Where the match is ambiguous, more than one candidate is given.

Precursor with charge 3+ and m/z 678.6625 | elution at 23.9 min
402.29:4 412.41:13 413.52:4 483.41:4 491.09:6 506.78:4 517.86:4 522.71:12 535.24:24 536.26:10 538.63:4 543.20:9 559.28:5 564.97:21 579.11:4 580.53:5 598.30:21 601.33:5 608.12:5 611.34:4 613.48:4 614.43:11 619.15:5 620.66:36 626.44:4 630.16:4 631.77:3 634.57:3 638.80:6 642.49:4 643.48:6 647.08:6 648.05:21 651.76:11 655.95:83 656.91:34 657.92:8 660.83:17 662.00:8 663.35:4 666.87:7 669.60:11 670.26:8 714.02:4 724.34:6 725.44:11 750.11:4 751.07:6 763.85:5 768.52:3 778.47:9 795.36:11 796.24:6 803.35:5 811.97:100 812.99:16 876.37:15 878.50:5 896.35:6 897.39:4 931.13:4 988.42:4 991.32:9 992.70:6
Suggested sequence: LAVQPSQAPVM[+15.9949]M[+15.9949]DVSSGER
Match confidence: very likely
Modified residues: oxidation on M11 and oxidation on M12; Molecular formula: C83H140N24O31S2; Explained intensity: 48%; Backbone bonds with an ion: 7 of 18; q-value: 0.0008; From protein: Mitochondrial RNA binding protein (Tb08.26A17.830, D6XL11); Protein positions: 211-229; Residues the ladder does not order: L1-V3, P5-Q7, P9-V10, M12-V14, S15-R19
Peak assignments: y5 at 535.24 | y8 at 896.35 | y9^2 at 522.71 | y11^2 at 620.66 | y12^2 at 655.95 | y15^2 at 811.97 | y16^2 at 876.37 | b4 at 412.41 | b7 at 724.34 | b8 at 795.36 | b8-NH3 at 778.47 | b4 isotope at 413.52 | y5 isotope at 536.26 | b8 isotope at 796.24 | y8 isotope at 897.39

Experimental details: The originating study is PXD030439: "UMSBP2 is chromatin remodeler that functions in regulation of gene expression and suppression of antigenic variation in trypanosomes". The sample material stems from Trypanosoma brucei. Conditions of this sample: material: cell lysate; treatment: affinity pull-down with TbUMSBP2 bait; extract: high-salt eluate, SDS-PAGE gel band, tryptic digest. Protein digestion was performed with trypsin. Instrument: LTQ Orbitrap; fragmentation: CID. Fragment m/z values are accurate only to about 0.5.